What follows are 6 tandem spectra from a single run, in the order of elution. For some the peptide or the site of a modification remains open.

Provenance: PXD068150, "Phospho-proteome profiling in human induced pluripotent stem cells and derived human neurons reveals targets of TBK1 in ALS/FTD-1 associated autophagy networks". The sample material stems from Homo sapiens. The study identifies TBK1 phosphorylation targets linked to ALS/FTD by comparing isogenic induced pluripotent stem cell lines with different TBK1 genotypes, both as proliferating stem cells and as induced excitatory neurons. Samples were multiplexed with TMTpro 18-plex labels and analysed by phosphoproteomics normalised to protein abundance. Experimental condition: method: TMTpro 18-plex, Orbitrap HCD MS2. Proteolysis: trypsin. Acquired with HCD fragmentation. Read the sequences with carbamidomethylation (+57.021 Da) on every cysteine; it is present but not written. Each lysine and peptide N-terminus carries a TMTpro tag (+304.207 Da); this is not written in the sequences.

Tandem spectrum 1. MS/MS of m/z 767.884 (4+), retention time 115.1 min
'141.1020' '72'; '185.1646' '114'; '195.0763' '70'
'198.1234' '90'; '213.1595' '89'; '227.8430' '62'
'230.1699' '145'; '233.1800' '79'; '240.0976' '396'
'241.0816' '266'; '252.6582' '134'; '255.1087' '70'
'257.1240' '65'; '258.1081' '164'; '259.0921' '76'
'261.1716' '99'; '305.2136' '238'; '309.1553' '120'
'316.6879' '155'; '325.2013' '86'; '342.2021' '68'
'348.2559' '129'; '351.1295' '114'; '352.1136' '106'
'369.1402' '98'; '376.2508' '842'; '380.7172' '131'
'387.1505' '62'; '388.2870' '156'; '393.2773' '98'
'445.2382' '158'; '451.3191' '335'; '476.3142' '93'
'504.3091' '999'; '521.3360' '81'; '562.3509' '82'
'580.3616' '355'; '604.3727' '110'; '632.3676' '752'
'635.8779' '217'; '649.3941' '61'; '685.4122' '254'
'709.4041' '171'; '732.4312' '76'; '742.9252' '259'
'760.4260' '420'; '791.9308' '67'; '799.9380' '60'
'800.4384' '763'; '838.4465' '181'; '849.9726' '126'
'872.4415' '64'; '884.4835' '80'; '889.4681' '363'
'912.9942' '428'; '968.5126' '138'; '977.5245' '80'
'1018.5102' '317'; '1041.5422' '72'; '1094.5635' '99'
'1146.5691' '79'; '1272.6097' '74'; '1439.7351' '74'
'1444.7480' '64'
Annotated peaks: 504.3091 [b_2] | 376.2508 [b_1] | 800.4384 [y_8^2] | 632.3676 [b_3] | 912.9942 [y_11-98^2] | 760.4260 [b_4] | 240.0976 [int. QE-18] | 889.4681 [b_5] | 580.3616 [y_2] | 451.3191 [y_1] | 1018.5102 [b_6] | 241.0816 [int. EE-18] | 742.9252 [y_7^2] | 685.4122 [y_6^2] | 305.2136 [cleaved tag] | 635.8779 [y_5^2] | 838.4465 [y_4] | 709.4041 [y_3] | 258.1081 [int. QE] | 348.2559 [a_1] | 849.9726 [y_9^2] | 604.3727 [a_3] | 369.1402 [int. QEE-18] | 476.3142 [a_2] | 562.3509 [y_2-18] | 884.4835 [y_10-98^2] | 1146.5691 [b_7] | 259.0921 [int. EE] | 732.4312 [a_4] | 1272.6097 [b_9-98] | 1041.5422 [y_13-98^2] | 791.9308 [y_8-17^2] | 257.1240 [int. QQ] | 872.4415 [b_5-17] | 387.1505 [int. QEE]
What it could be:
1. AQQQEEQGS(ph)VN(deam)DVKEEEK	0.90
Mods: phosphorylation on S9 and deamidation on N11 | Molecular formula: C107[13C]21H210N27[15N]6O50P | Matched intensity: 76% | Order taken from the database: G8-S9

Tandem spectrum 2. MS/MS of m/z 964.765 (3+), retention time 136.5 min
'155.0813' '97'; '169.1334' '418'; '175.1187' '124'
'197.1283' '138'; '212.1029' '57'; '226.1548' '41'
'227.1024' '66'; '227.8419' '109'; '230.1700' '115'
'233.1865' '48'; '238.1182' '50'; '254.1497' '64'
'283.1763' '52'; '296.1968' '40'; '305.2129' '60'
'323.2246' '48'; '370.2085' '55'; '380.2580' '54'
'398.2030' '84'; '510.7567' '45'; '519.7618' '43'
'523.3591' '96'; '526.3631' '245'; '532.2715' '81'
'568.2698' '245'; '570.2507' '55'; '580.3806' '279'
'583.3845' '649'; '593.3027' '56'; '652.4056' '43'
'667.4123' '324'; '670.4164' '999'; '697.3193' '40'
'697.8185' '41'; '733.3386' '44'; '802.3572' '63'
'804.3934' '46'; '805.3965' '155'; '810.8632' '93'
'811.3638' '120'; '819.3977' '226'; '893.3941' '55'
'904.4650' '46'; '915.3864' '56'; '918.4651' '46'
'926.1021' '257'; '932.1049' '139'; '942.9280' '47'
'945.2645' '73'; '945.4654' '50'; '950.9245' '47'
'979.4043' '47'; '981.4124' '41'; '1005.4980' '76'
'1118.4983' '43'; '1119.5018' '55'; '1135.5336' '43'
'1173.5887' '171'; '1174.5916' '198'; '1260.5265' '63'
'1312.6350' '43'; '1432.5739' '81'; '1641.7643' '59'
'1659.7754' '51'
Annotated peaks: 568.2698 [b_6^2] | 819.3977 [y_7] | 1174.5916 [y_11 isotope] | 1173.5887 [y_11] | 175.1187 [y_1] | 811.3638 [b_12-98^2 isotope] | 810.8632 [b_12-98^2] | 1005.4980 [y_9] | 305.2129 [cleaved tag] | 593.3027 [y_5] | 1119.5018 [b_6-17 isotope] | 918.4651 [y_8] | 510.7567 [b_5^2] | 1118.4983 [b_6-17] | 1135.5336 [b_6]
What it could be:
1. ERDWEN(deam)GS(ph)NASSPASVPEYTGPR selected as M+1	0.85
Mods: deamidation on N6 and phosphorylation on S8 | Molecular formula: C113[13C]7H181N32[15N]2O47P | Matched intensity: 21% | Order taken from the database: E1-E5, G7-S12, P13-A14, P17-E18, Y19-P22

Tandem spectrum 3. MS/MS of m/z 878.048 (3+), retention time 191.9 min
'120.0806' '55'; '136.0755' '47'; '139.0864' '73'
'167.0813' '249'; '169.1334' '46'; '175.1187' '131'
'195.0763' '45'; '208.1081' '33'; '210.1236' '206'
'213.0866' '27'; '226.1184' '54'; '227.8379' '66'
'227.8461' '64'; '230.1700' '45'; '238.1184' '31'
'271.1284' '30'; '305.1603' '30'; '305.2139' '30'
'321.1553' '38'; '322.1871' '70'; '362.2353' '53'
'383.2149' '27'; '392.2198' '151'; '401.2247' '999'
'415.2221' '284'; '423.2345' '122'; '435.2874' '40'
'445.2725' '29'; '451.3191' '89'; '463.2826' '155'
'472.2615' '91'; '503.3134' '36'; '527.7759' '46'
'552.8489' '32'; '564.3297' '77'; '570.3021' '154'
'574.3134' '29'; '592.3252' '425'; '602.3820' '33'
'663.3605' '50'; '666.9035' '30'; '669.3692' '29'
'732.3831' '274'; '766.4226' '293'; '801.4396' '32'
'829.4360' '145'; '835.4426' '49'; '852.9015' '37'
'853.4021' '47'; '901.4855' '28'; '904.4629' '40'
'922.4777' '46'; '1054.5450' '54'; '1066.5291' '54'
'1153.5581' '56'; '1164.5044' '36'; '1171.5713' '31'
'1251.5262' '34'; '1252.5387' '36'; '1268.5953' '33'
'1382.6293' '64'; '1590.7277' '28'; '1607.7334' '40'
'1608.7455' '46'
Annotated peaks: 592.3252 [b_3] | 766.4226 [y_6] | 732.3831 [b_5-98] | 463.2826 [b_2] | 570.3021 [y_4] | 829.4360 [b_6-98] | 175.1187 [y_1] | 423.2345 [y_3] | 564.3297 [a_3] | 322.1871 [y_2] | 1382.6293 [y_13-98] | 1153.5581 [y_11-98] | 120.0806 [F immonium] | 1054.5450 [b_8-98] | 1066.5291 [y_10-98] | 226.1184 [int. PQ] | 362.2353 [b_1] | 663.3605 [b_4] | 835.4426 [y_7-98] | 853.4021 [y_16-98^2 isotope] | 922.4777 [y_8-98] | 1608.7455 [y_15-98 isotope] | 435.2874 [a_2] | 1607.7334 [y_15-98] | 852.9015 [y_16-98^2] | 1252.5387 [y_11 isotope] | 1164.5044 [y_10] | 1251.5262 [y_11] | 1268.5953 [y_12-98] | 305.1603 [y_2-17] | 305.2139 [cleaved tag] | 669.3692 [y_5] | 445.2725 [b_2-18] | 574.3134 [b_3-18]
What it could be:
1. GTEAS(ph)PPQNN(deam)SGSSS(ph)PVFTFR	0.80
2. GTEAS(ph)PPQN(deam)NSGSSS(ph)PVFTFR	0.05

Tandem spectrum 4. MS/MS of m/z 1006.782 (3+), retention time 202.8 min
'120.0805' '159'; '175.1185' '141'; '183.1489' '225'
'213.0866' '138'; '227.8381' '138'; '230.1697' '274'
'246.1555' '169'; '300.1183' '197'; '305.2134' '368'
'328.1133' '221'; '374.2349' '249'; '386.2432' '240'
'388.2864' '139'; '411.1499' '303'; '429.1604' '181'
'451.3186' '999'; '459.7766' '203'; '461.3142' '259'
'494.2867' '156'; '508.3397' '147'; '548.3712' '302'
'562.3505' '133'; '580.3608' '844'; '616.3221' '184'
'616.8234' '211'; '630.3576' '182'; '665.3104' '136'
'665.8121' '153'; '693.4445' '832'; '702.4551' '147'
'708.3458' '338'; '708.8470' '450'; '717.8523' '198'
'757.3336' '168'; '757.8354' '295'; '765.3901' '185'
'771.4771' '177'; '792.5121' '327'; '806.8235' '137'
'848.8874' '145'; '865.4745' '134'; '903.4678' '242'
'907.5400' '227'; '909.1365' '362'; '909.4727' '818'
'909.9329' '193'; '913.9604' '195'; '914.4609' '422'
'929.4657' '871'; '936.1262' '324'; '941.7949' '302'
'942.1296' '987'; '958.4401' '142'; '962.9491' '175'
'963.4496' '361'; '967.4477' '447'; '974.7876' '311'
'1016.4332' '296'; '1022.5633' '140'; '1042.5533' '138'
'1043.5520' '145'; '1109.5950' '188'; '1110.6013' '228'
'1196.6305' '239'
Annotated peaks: 451.3186 [y_1] | 580.3608 [y_2] | 693.4445 [y_3] | 305.2134 [cleaved tag] | 792.5121 [y_4] | 461.3142 [b_1] | 386.2432 [b_4-98^2] | 1196.6305 [y_8] | 1110.6013 [y_7 isotope] | 907.5400 [y_5] | 459.7766 [b_5-98^2] | 1109.5950 [y_7] | 771.4771 [b_4-98] | 120.0805 [F immonium] | 665.8121 [b_8-98^2 isotope] | 702.4551 [b_3] | 1022.5633 [y_6] | 665.3104 [b_8-98^2] | 562.3505 [y_2-18]
What it could be:
1. RQLS(ph)FS(ph)EDS(ph)DLSSDDVLEK	0.95
Mods: phosphorylation on S4, phosphorylation on S6 and phosphorylation on S9 | Molecular formula: C106[13C]14H197N26[15N]4O53P3 | Matched intensity: 33% | Order taken from the database: Q2-L3, S4-L11

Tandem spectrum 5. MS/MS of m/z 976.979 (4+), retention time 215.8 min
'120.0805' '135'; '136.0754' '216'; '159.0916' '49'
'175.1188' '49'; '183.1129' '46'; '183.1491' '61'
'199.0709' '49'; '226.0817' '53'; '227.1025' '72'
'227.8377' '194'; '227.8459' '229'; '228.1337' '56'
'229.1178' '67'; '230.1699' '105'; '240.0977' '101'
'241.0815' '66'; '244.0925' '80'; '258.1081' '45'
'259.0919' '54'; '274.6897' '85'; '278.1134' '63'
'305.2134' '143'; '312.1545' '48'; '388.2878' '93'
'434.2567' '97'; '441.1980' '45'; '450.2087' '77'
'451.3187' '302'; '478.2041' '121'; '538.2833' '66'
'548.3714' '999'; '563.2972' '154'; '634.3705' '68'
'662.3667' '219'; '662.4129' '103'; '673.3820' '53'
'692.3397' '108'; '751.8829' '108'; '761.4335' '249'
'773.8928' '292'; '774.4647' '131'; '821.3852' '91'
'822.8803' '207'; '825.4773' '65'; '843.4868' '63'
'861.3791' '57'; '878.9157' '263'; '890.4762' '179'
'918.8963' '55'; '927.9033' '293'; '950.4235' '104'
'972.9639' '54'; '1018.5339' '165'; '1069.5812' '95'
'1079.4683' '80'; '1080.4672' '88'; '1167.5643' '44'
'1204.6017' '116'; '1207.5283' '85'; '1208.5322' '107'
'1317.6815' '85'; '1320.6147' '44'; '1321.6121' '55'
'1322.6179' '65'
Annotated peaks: 548.3714 [y_2] | 451.3187 [y_1] | 773.8928 [y_12-98^2] | 761.4335 [b_4] | 662.3667 [b_3] | 822.8803 [y_12^2] | 890.4762 [b_5] | 1018.5339 [b_6] | 563.2972 [b_2] | 305.2134 [cleaved tag] | 774.4647 [y_4] | 478.2041 [int. PGEGH] | 1204.6017 [b_8] | 240.0977 [int. EQ-18] | 434.2567 [b_1] | 1069.5812 [y_7-98] | 274.6897 [y_2^2] | 1317.6815 [b_9] | 244.0925 [int. GEG] | 227.1025 [int. PE] | 634.3705 [a_3] | 229.1178 [int. EV] | 241.0815 [int. EE-18] | 843.4868 [y_5-98] | 228.1337 [int. LN] | 259.0919 [int. EE] | 226.0817 [int. GEG-18] | 159.0916 [W immonium] | 258.1081 [int. EQ] | 1167.5643 [y_7]
What it could be:
1. EEVVEQGELNATEEVWIPGEGHPES(ph)PEPK selected as M+1	0.98
Mods: phosphorylation on S25 | Molecular formula: C156[13C]14H262N37[15N]4O61P | Matched intensity: 57% | Order taken from the database: G7-E8, N10-I17, P18-H22, P23-S25, P26-E27

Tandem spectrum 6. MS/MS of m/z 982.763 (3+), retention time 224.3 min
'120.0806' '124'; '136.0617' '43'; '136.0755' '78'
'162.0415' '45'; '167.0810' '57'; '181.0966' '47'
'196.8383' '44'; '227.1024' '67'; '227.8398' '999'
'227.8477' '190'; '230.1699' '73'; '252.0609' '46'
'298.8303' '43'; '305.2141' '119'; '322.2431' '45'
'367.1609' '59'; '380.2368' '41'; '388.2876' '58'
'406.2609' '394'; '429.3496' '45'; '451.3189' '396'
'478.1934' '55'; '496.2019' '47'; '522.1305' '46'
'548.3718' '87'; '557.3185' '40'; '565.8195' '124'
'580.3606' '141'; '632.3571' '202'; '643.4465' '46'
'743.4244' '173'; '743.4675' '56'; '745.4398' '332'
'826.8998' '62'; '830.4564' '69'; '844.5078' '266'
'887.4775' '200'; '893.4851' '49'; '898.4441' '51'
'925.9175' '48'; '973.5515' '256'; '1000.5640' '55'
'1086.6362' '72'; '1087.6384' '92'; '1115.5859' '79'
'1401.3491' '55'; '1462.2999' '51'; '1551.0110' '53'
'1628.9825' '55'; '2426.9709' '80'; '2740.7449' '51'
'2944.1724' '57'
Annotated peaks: 451.3189 [y_1] | 406.2609 [b_1] | 745.4398 [b_4] | 844.5078 [b_5] | 973.5515 [b_6] | 632.3571 [b_3] | 887.4775 [y_5] | 743.4244 [y_3] | 580.3606 [y_2] | 305.2141 [cleaved tag] | 1087.6384 [b_7 isotope] | 1115.5859 [y_7] | 136.0755 [Y immonium] | 1086.6362 [b_7] | 830.4564 [y_4] | 227.1024 [int. PE] | 1000.5640 [y_6]
What it could be:
1. TPELVELS(ph)S(ph)DS(ph)EDLGSYEK	0.95
Mods: phosphorylation on S8, phosphorylation on S9 and phosphorylation on S11 | Molecular formula: C105[13C]14H193N22[15N]4O53P3 | Matched intensity: 49% | Order taken from the database: P2-E3, S8-E12